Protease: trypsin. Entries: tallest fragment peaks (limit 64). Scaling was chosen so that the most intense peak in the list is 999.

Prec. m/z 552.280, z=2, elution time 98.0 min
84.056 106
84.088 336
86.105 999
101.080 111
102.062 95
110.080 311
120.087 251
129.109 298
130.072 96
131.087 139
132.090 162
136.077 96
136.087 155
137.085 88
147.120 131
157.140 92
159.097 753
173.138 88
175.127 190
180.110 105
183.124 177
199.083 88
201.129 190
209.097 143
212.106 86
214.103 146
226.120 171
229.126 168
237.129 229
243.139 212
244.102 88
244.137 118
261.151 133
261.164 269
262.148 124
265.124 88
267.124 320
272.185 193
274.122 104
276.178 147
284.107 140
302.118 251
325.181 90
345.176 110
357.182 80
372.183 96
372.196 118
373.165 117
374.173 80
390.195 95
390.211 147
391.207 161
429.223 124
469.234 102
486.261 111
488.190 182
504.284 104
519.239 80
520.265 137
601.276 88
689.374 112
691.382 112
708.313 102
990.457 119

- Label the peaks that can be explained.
  261.151 (y2); 390.195 (y3); 689.374 (y5); 345.176 (y5^2); 990.457 (y7); 229.126 (b2); 601.276 (b4); 244.137 (y2-17); 372.183 (y3-18); 373.165 (y3-17); 486.261 (y4-17); 243.139 (y4-18^2); 429.223 (y6-18^2); 201.129 (a2)

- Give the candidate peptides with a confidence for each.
  1) IDWWLENK, very high

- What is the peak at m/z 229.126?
  Peak at m/z 229.126, assigned b2: the first 2 residues (ID), charge 1+.

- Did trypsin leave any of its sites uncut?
  None.

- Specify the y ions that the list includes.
  y2, y3, y5 and y7.